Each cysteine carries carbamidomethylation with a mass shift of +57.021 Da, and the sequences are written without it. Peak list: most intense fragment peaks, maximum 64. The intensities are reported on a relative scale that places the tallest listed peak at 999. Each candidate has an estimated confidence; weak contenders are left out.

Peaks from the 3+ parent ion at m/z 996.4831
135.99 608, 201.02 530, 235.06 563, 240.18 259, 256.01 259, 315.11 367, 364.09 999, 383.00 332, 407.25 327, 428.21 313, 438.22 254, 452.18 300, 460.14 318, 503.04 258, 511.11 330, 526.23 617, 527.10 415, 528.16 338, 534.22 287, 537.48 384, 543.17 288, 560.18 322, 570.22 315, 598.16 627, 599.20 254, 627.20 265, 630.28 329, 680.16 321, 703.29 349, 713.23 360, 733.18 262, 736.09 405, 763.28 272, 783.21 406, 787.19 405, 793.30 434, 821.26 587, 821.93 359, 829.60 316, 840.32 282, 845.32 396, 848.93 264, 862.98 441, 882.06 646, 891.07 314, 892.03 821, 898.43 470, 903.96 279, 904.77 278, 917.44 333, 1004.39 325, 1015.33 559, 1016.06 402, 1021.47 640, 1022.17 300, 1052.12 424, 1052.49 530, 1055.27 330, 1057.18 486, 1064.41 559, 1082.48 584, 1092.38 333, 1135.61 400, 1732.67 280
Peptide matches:
- AEYVPAM[+15.9949]AM[+15.9949]GAIAAGTDSLMIEVHPNPAK (highly likely)
Elemental formula: C129H207N33O42S3
Calculated mass: 2986.4239 Da
Precursor mass error: +1.2 ppm
Explained intensity: 21%
Bonds covered: 8 of 28
Protein: 3-deoxy-D-arabinoheptulosonate-7-phosphate synthase (Tery_0171, Q11A11)
Species: Trichodesmium erythraeum
Observed mass: 2986.427 Da
Labelled peaks: 135.99 = immonium Y, 201.02 = b2, 315.11 = y3, 364.09 = b3, 503.04 = y9++, 526.23 = y5, 543.17 = b5-NH3, 560.18 = b5, 840.32 = y16++, 1004.39 = y9, 1135.61 = y10, 1732.67 = y17-H2O

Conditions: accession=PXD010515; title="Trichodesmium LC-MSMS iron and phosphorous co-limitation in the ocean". Species sampled: Trichodesmium erythraeum IMS101. The protease here was trypsin. Acquired on Orbitrap Fusion. Fragment tolerance: 0.5 m/z.